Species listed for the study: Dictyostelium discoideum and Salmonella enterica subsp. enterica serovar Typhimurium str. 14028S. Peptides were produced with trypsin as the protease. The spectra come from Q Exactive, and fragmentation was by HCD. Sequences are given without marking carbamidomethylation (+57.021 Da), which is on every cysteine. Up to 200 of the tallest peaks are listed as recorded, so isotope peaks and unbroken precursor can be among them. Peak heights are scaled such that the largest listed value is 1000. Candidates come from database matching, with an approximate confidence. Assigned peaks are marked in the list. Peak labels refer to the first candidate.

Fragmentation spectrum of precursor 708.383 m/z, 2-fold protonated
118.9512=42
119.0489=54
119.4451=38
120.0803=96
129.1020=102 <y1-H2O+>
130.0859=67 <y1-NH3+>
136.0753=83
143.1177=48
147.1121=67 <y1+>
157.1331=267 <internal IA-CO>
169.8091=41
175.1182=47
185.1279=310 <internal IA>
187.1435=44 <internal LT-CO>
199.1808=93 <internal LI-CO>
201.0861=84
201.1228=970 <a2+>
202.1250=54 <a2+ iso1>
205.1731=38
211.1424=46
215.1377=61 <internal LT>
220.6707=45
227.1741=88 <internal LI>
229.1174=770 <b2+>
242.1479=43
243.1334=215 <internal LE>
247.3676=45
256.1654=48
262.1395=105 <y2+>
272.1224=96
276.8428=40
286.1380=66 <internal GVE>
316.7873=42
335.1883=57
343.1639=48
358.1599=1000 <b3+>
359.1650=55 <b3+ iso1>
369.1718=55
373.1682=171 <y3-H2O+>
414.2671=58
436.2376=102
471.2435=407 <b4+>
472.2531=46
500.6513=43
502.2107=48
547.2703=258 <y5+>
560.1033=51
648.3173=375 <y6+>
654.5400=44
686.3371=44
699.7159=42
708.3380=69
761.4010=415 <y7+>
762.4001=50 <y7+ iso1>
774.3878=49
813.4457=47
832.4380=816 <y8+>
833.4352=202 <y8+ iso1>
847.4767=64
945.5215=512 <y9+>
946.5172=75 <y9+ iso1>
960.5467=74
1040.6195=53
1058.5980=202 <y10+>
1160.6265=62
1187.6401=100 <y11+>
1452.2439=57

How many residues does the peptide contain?
Peptide length = 13 residues.

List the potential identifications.
DLELIALTGVEDK [secure]

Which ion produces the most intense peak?
That peak, m/z 358.1599, is b3+: the first 3 residues (DLE), charge 1+.

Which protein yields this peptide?
Phospholipid-transporting ATPase (atp9b, Q55E09, Dictyostelium discoideum), residues 791 to 803.

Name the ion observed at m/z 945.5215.
m/z 945.5215 represents y9+, namely the last 9 residues (IALTGVEDK), charge 1+.

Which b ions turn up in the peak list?
b2, b3 and b4.